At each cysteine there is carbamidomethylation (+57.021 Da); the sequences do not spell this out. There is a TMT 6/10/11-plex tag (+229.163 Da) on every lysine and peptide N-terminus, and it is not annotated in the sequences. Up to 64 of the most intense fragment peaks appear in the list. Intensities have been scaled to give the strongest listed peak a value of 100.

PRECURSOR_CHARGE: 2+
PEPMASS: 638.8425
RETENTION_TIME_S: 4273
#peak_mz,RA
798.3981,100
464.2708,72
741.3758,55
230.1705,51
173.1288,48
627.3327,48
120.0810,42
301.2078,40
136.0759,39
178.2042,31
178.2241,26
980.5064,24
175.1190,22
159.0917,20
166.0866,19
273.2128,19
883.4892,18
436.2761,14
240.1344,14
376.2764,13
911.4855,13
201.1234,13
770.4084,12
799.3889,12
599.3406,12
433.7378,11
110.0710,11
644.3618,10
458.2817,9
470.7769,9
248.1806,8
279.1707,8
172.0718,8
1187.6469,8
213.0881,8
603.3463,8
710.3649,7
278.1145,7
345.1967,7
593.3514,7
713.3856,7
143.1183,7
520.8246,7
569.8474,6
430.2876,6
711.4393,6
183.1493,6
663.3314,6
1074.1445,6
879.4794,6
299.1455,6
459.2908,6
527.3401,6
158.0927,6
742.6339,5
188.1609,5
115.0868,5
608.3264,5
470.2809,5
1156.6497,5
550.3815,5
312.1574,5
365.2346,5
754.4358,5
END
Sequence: AYYNGISLF [near certain]
PTMs: only the fixed ones
Formula: C59[13C]4H90N11[15N]O16
Calculated monoisotopic mass: 1275.6702 Da
Mass error: +0.2 ppm
Intensity explained: 64%
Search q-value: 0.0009
Source protein: Biglycan (Bgn, P28653)
Residues: 331-339
Neutral mass: 1275.670 Da
Order not fixed by the main ion series: none
Assigned peaks: 166.0866: y1, 279.1707: y2, 301.2078: b1, 464.2708: b2, 627.3327: b3, 741.3758: b4, 798.3981: b5, 911.4855: b6, 980.5064: b7-H2O, 273.2128: a1, 436.2761: a2, 599.3406: a3, 713.3856: a4, 770.4084: a5, 883.4892: a6, 172.0718: NG internal, 173.1288: IS-CO internal, 201.1234: IS internal, 278.1145: YN internal, 120.0810: imm F, 136.0759: imm Y, 230.1705: cleaved tag

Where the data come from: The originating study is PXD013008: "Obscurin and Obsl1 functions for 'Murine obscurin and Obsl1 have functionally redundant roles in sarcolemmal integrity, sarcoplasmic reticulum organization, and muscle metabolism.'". Taxon: Mus musculus. Sample conditions: run type: fraction series; material: soleus muscle. The protease here was trypsin. Instrument used: LTQ Orbitrap Elite. Fragmentation used: HCD.